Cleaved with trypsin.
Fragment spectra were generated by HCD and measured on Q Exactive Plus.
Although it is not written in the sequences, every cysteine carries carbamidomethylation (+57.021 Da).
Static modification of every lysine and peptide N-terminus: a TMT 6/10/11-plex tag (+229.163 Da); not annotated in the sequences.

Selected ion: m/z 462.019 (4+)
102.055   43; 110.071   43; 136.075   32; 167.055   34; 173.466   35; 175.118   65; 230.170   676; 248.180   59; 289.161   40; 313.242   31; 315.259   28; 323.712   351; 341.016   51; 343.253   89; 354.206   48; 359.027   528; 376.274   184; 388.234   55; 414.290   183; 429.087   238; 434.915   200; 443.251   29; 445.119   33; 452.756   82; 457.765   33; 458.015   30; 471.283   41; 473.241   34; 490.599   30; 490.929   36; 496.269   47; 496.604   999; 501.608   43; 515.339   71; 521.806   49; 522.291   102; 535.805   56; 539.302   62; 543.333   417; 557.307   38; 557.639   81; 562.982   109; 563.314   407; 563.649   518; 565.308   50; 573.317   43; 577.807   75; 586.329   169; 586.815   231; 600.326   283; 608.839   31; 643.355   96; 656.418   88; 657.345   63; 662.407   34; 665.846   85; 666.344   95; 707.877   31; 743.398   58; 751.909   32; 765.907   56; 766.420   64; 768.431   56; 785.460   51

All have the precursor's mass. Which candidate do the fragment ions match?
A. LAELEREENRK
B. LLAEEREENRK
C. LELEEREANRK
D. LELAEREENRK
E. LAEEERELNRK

Selected: A, LAELEREENRK. Matched b and y ions: 18 for A, 15 for B, 8 for C, 15 for D and 11 for E.

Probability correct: 0.99
Marked peaks:
376.27 → y1
323.71 → y3++
388.23 → y4++
452.76 → y5++
354.21 → y6+++
434.92 → y8+++
751.91 → y10++
501.61 → y10+++
343.25 → b1
414.29 → b2
543.33 → b3
656.42 → b4
785.46 → b5
471.28 → b6++
535.81 → b7++
600.33 → b8++
657.35 → b9++
490.60 → b10+++
522.29 → y6-NH3++
586.82 → y7-NH3++
643.36 → y8-NH3++
707.88 → y9-NH3++
743.40 → y10-NH3++
315.26 → a1
515.34 → a3
457.77 → precursor-NH3++++
102.06 → imm E
230.17 → tag ion
458.02 → precursor-NH3++++ 13C
490.93 → b10+++ 13C